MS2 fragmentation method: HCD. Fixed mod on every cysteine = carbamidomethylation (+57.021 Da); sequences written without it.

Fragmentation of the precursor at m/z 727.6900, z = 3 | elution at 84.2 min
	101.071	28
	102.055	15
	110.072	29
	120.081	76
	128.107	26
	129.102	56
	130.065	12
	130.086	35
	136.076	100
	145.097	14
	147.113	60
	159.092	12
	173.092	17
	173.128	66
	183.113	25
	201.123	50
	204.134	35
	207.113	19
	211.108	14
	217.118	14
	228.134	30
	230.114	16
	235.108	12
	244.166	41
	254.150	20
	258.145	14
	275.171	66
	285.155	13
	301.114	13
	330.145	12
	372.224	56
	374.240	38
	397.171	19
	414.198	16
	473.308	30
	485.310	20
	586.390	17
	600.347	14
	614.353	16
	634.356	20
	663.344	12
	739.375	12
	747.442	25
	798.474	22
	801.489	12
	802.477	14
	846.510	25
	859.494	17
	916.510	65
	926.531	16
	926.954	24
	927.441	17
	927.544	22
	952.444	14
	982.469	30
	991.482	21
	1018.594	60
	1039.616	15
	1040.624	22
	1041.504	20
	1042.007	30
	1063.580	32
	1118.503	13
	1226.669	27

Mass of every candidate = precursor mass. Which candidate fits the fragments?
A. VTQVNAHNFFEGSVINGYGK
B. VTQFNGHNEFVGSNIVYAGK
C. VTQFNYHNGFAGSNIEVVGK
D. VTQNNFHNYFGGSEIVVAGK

Option D. In terms of matched b and y ions, the counts are 5 for A, 6 for B, 5 for C and 14 for D.

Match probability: 90%
What each peak is: 101.071 -> Q immonium; 102.055 -> E immonium; 110.072 -> H immonium; 120.081 -> F immonium; 129.102 -> y1-H2O+; 130.086 -> y1-NH3+; 136.076 -> Y immonium; 147.113 -> y1+; 173.128 -> a2+; 183.113 -> b2-H2O+; 201.123 -> b2+; 204.134 -> y2+; 228.134 -> int. VAG; 230.114 -> int. TQ; 258.145 -> y3-NH3+; 275.171 -> y3+; 374.240 -> y4+; 473.308 -> y5+; 586.390 -> y6+; 739.375 -> y14++; 859.494 -> y9+; 916.510 -> y10+; 926.954 -> y17++; 982.469 -> y18-NH3++; 1041.504 -> y19++; 1042.007 -> y19++ isotope; 1063.580 -> y11+; 1118.503 -> b9+